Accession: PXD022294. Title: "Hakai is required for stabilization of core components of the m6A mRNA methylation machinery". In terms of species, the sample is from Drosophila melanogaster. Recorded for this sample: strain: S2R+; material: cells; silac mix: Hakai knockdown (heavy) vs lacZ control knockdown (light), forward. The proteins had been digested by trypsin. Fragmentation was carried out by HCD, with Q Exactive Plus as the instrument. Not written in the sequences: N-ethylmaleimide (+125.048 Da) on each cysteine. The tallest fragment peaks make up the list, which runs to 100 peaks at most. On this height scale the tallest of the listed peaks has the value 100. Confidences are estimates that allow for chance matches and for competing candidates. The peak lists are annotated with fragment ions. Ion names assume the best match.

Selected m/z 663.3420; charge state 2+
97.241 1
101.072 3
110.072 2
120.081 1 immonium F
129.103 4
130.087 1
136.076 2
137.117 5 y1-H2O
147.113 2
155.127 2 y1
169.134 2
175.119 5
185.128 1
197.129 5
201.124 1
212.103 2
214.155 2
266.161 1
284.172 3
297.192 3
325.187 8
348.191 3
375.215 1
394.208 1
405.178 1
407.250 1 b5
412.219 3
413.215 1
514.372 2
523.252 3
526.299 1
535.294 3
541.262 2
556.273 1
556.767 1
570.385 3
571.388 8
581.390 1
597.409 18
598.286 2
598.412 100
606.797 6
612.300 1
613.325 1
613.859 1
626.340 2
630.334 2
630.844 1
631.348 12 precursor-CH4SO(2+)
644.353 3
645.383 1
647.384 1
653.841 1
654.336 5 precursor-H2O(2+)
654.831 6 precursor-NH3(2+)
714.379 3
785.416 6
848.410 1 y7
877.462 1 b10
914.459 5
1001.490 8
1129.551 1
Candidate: K(+8)GAAAAGLNDFM(ox)K(+8)
Certainty: speculative
Precursor neutral mass: 1324.669 Da